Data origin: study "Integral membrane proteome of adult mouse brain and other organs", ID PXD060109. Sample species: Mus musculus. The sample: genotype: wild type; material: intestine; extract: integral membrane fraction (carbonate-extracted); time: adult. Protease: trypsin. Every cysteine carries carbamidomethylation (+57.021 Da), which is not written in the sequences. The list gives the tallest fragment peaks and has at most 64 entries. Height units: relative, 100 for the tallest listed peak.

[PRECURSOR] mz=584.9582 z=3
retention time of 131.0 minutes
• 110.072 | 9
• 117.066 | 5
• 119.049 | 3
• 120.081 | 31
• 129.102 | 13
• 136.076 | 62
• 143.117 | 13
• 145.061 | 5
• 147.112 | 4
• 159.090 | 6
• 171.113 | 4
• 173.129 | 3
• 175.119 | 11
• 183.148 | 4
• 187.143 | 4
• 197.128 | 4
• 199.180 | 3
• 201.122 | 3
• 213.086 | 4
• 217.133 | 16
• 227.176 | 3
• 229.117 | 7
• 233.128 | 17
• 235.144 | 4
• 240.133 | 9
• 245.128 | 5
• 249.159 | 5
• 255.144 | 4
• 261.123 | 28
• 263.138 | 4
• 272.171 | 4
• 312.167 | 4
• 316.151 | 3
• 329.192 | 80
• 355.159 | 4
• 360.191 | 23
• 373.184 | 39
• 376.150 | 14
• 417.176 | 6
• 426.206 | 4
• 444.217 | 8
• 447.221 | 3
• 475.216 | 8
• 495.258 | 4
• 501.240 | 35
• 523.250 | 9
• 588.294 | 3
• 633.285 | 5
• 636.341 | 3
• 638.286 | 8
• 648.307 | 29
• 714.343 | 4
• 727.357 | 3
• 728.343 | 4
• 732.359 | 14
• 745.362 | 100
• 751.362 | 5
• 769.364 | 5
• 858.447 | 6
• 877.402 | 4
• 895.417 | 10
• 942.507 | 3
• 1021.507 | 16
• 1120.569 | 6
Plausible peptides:
- GSIDPYVYLPFGN[Deamidated]GPR (99%)
Precursor mass error: +0.5 ppm | Backbone bonds with an ion: 11 of 15 | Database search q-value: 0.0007 | Order taken from the database: G1-S2, I3-Y6
Fragment matches:
• 110.072 | 9 (?)
• 117.066 | 5 (a2)
• 119.049 | 3 (?)
• 120.081 | 31 (imm F)
• 129.102 | 13 (?)
• 136.076 | 62 (imm Y)
• 143.117 | 13 (?)
• 145.061 | 5 (b2)
• 147.112 | 4 (?)
• 159.090 | 6 (?)
• 171.113 | 4 (?)
• 173.129 | 3 (int. SI-CO)
• 175.119 | 11 (y1)
• 183.148 | 4 (?)
• 187.143 | 4 (?)
• 197.128 | 4 (?)
• 199.180 | 3 (?)
• 201.122 | 3 (int. SI)
• 213.086 | 4 (int. DP)
• 217.133 | 16 (int. PF-CO)
• 227.176 | 3 (?)
• 229.117 | 7 (int. ID)
• 233.128 | 17 (int. PY-CO)
• 235.144 | 4 (int. YV-CO)
• 240.133 | 9 (b3-H2O)
• 245.128 | 5 (int. PF)
• 249.159 | 5 (?)
• 255.144 | 4 (y2-NH3)
• 261.123 | 28 (int. PY)
• 263.138 | 4 (int. YV)
• 272.171 | 4 (y2)
• 312.167 | 4 (y3-NH3)
• 316.151 | 3 (int. SID)
• 329.192 | 80 (y3)
• 355.159 | 4 (b4-H2O)
• 360.191 | 23 (int. PYV)
• 373.184 | 39 (y7(2+))
• 376.150 | 14 (int. DPY)
• 417.176 | 6 (int. PFGN[Deamidated])
• 426.206 | 4 (y4-H2O)
• 444.217 | 8 (y4)
• 447.221 | 3 (?)
• 475.216 | 8 (int. DPYV)
• 495.258 | 4 (?)
• 501.240 | 35 (y5)
• 523.250 | 9 (int. PYVY)
• 588.294 | 3 (?)
• 633.285 | 5 (b6)
• 636.341 | 3 (int. PYVYL)
• 638.286 | 8 (?)
• 648.307 | 29 (y6)
• 714.343 | 4 (b7-H2O)
• 727.357 | 3 (?)
• 728.343 | 4 (?)
• 732.359 | 14 (b7)
• 745.362 | 100 (y7)
• 751.362 | 5 (?)
• 769.364 | 5 (?)
• 858.447 | 6 (y8)
• 877.402 | 4 (b8-H2O)
• 895.417 | 10 (b8)
• 942.507 | 3 (?)
• 1021.507 | 16 (y9)
• 1120.569 | 6 (y10)